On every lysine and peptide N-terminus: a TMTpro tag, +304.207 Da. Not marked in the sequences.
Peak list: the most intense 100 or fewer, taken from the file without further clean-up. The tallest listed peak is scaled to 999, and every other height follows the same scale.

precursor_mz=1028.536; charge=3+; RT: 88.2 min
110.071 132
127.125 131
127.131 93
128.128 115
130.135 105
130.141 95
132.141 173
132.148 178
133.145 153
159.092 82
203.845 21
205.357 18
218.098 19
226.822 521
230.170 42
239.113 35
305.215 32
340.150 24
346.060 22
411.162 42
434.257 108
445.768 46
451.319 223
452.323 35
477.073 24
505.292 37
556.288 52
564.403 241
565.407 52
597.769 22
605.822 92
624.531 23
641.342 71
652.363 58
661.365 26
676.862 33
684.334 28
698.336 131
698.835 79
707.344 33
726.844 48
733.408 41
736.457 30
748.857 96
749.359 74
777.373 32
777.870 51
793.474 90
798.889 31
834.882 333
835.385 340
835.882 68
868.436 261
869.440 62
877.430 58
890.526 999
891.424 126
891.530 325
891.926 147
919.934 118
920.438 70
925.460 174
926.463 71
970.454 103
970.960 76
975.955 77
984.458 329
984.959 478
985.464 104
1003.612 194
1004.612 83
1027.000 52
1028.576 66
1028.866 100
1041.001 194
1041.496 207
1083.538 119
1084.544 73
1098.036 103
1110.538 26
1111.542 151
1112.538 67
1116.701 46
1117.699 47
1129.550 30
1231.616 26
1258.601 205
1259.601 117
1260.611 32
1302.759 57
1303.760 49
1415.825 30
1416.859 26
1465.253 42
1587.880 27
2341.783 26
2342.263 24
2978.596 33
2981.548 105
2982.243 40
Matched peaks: 110.071 (Imm-H) | 127.125 (reporter) | 127.131 (reporter) | 128.128 (reporter) | 130.135 (reporter) | 130.141 (reporter) | 132.141 (reporter) | 132.148 (reporter) | 133.145 (reporter) | 159.092 (Imm-W) | 239.113 (internal-HT) | 305.215 (intact tag) | 411.162 (internal-HTGD) | 434.257 (b(1)) | 445.768 (y(6) 2+) | 451.319 (y(1)) | 452.323 (y(1) 13C) | 505.292 (b(2)) | 564.403 (y(2)) | 565.407 (y(2) 13C) | 652.363 (b(3)) | 698.336 (b(9) 2+) | 698.835 (b(9) 2+ 13C) | 736.457 (y(4)) | 748.857 (b(10) 2+) | 749.359 (b(10) 2+ 13C) | 777.373 (b(11) 2+) | 777.870 (b(11) 2+ 13C) | 793.474 (y(5)) | 834.882 (b(12) 2+) | 835.385 (b(12) 2+ 13C) | 835.882 (b(12) 2+ 13C2) | 868.436 (b(5)) | 869.440 (b(5) 13C) | 890.526 (y(6)) | 891.424 (b(13) 2+) | 891.530 (y(6) 13C) | 891.926 (b(13) 2+ 13C) | 919.934 (b(14) 2+) | 920.438 (b(14) 2+ 13C) | 925.460 (b(6)) | 926.463 (b(6) 13C) | 984.458 (b(15) 2+) | 984.959 (b(15) 2+ 13C) | 985.464 (b(15) 2+ 13C2) | 1003.612 (y(7)) | 1004.612 (y(7) 13C) | 1041.001 (b(16) 2+) | 1041.496 (b(16) 2+ 13C) | 1083.538 (a(7)) | 1084.544 (a(7) 13C) | 1111.542 (b(7)) | 1112.538 (b(7) 13C) | 1116.701 (y(8)) | 1117.699 (y(8) 13C) | 1258.601 (b(8)) | 1259.601 (b(8) 13C) | 1260.611 (b(8) 13C2) | 1302.759 (y(10)) | 1303.760 (y(10) 13C) | 1415.825 (y(11)) | 1587.880 (y(13))
Peptide candidates:
* EAFTDGWFHTGDIGEILPGGDLK | 99%
Modified residues: only the fixed ones
Chemical formula: C129[13C]14H213N29[15N]4O42
Explained intensity: 79%
Backbone bonds with an ion: 20 of 22
Species: Bdellovibrio bacteriovorus

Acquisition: Sample source (organism): Bdellovibrio bacteriovorus HD100. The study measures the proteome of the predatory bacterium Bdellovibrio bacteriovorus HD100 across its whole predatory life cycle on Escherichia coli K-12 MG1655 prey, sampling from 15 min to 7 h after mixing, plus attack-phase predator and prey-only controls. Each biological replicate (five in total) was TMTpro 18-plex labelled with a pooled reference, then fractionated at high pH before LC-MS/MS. Proteins were digested with trypsin. The mass spectrometer used for acquisition was Orbitrap Fusion Lumos.